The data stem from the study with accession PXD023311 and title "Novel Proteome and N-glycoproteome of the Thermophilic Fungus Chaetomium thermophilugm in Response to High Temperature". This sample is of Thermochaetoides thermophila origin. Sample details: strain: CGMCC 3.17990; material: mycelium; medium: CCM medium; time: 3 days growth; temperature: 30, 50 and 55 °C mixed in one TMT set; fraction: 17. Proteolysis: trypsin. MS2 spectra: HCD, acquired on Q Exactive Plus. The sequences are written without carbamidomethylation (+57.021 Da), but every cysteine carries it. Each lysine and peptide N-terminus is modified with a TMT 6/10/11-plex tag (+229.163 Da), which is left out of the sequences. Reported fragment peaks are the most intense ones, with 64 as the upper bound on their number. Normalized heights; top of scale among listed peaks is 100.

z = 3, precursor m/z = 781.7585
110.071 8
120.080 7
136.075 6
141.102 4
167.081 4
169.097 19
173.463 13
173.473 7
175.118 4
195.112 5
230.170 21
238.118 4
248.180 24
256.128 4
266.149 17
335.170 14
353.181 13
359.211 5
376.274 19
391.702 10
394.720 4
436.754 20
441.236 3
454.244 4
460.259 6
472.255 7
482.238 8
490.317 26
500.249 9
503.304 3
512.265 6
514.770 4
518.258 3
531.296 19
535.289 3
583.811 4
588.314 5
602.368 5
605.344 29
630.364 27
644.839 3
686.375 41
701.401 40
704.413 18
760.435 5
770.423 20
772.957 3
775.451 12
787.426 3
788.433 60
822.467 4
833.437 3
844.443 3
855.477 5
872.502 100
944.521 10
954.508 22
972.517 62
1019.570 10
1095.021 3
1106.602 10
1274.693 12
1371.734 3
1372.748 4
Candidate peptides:
#1 ETAVASPSPPASFPAVDNK (very strong, 99%)
Modified residues: only the fixed ones
Error: +0.6 ppm
Matched intensity: 81%
Measured neutral mass: 2342.254 Da
Stretches of unproven order: P7-S8, P10-A11
Identified fragments: y1 (376.274); y2 (490.317); y3 (605.344); y4 (704.413); y5 (775.451); y6 (872.502); y6^2+ (436.754); y7 (1019.570); y8 (1106.602); y10 (1274.693); y11 (1371.734); y11^2+ (686.375); b1 (359.211); b2 (460.259); b3 (531.296); b4 (630.364); b5 (701.401); b6 (788.433); b8 (972.517); y3-NH3 (588.314); y6-NH3 (855.477); b6-H2O (770.423); b8-H2O (954.508); a3 (503.304); a4 (602.368); a6 (760.435); a8 (944.521); int. PA-CO (141.102); int. PA (169.097); int. PP (195.112); int. ASP-H2O (238.118); int. ASP (256.128); int. PPA (266.149); int. SPPA (353.181); int. PPASF (500.249); F immonium (120.080); cleaved tag (230.170); y11 13C (1372.748)